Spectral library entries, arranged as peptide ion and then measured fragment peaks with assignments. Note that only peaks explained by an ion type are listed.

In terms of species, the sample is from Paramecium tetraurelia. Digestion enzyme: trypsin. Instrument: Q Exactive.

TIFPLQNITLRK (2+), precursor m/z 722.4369
101.072 [7%] = imm. Q
120.082 [23%] = imm. F
129.101 [5%] = y1-H2O
183.150 [12%] = int. PL-CO
187.145 [68%] = a2
211.145 [7%] = int. PL
215.139 [48%] = b2
303.215 [3%] = y2
339.205 [8%] = int. PLQ
362.209 [3%] = b3
428.256 [4%] = y7-NH3^2
436.771 [4%] = y7^2
493.310 [4%] = y8^2
517.346 [10%] = y4
533.325 [10%] = y9-NH3^2
541.838 [70%] = y9^2
606.859 [7%] = y10-NH3^2
615.372 [56%] = y10^2
630.428 [6%] = y5
744.469 [21%] = y6
872.532 [32%] = y7
985.615 [20%] = y8
1065.644 [6%] = y9-NH3
1082.667 [100%] = y9
1229.734 [29%] = y10
Match confidence: confident, 99%

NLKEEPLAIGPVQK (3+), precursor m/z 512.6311
102.056 [5%] = imm. E
130.087 [6%] = y1-NH3
157.134 [15%] = int. LA-CO
171.113 [4%] = int. IG
185.129 [8%] = int. LA
200.140 [27%] = a2
228.134 [10%] = b2
236.153 [6%] = y4^2
254.151 [10%] = int. GPV
257.161 [15%] = y2-H2O
258.145 [25%] = y2-NH3
275.172 [20%] = y2
321.203 [6%] = y6^2
325.188 [11%] = int. PVQ
347.675 [5%] = b6-NH3^2
356.188 [29%] = b6^2
374.241 [4%] = y3
382.209 [10%] = int. GPVQ
387.187 [7%] = int. KEE
471.294 [30%] = y4
484.243 [13%] = int. KEEP
528.315 [100%] = y5
596.305 [5%] = b5-H2O
614.315 [54%] = b5
641.398 [48%] = y6
711.367 [17%] = b6
712.440 [49%] = y7
824.451 [24%] = b7
895.489 [25%] = b8
Match confidence: confident, 99%

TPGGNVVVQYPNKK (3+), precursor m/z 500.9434
101.072 [10%] = imm. Q
129.103 [100%] = y1-H2O
136.077 [81%] = imm. Y
147.114 [7%] = y1
171.113 [12%] = a2
199.108 [9%] = b2
229.092 [5%] = int. GGN
325.185 [4%] = y5^2
326.148 [5%] = int. PGGN
340.198 [10%] = int. PNK
425.213 [17%] = int. PGGNV
427.188 [3%] = b5
467.264 [32%] = y13^3
469.280 [4%] = y4-NH3
486.304 [48%] = y4
508.250 [13%] = b6-H2O
524.282 [11%] = int. PGGNVV
526.263 [33%] = b6
625.332 [20%] = b7
649.367 [25%] = y5
651.863 [8%] = y12^2
760.404 [24%] = y6-NH3
777.425 [22%] = y6
876.493 [36%] = y7
975.559 [13%] = y8
Match confidence: confident, 99%

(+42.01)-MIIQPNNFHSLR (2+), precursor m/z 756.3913
101.072 [3%] = imm. Q
110.073 [3%] = imm. H
174.060 [3%] = b1
175.120 [4%] = y1
199.181 [6%] = int. II-CO
227.175 [4%] = int. II
242.151 [5%] = int. IQ
269.137 [3%] = b2-H2O
287.143 [44%] = b2
372.231 [1%] = a3
375.236 [6%] = y3
400.228 [7%] = b3
444.230 [1%] = y7^2
492.754 [10%] = y8^2
512.295 [5%] = y4
547.776 [12%] = y9-H2O^2
548.267 [3%] = y9-NH3^2
659.360 [3%] = y5
773.401 [1%] = y6
887.444 [5%] = y7
967.475 [8%] = y8-NH3
984.502 [100%] = y8
1095.531 [11%] = y9-NH3
1112.559 [26%] = y9
1208.627 [1%] = y10-NH3
1225.649 [11%] = y10
Match confidence: confident, 99%